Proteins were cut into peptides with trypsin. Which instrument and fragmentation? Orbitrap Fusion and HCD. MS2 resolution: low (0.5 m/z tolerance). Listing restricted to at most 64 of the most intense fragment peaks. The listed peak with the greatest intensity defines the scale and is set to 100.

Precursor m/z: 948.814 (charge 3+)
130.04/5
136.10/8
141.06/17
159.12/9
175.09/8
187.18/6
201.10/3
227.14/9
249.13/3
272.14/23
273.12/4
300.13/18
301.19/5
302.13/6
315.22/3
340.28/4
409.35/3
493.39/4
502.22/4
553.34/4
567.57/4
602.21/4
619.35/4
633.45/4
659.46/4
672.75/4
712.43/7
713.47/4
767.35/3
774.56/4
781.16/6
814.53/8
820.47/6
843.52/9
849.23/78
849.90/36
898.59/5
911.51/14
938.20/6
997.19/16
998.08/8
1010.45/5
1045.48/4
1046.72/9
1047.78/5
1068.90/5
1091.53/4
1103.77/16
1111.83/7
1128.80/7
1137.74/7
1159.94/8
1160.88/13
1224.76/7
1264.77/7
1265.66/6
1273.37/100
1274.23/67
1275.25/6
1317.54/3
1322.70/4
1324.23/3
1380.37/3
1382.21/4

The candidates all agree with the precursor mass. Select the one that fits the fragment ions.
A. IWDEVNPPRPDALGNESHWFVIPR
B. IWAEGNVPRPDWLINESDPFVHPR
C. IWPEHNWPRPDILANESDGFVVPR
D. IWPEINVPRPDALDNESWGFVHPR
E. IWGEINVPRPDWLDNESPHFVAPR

IWPEINVPRPDALDNESWGFVHPR (D). Totals of matched b and y ions: 8 for A, 9 for B, 9 for C, 19 for D and 7 for E.

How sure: 99%
Ions assigned: 1273.37: y22²⁺, 849.23: y22³⁺, 272.14: y2, 300.13: b2, 1103.77: y19²⁺, 997.19: y17²⁺, 911.51: y23³⁺, 1160.88: b20-NH3²⁺, 1046.72: y18²⁺, 159.12: imm W, 843.52: y22-NH3³⁺ or y22-H2O³⁺, 1159.94: y20²⁺ or b20-H2O²⁺, 175.09: y1, 712.43: y6, 1224.76: y21²⁺, 898.59: y7, 553.34: b9²⁺, 713.47: y6 M+1, 493.39: y8²⁺, 409.35: y3, 1317.54: b11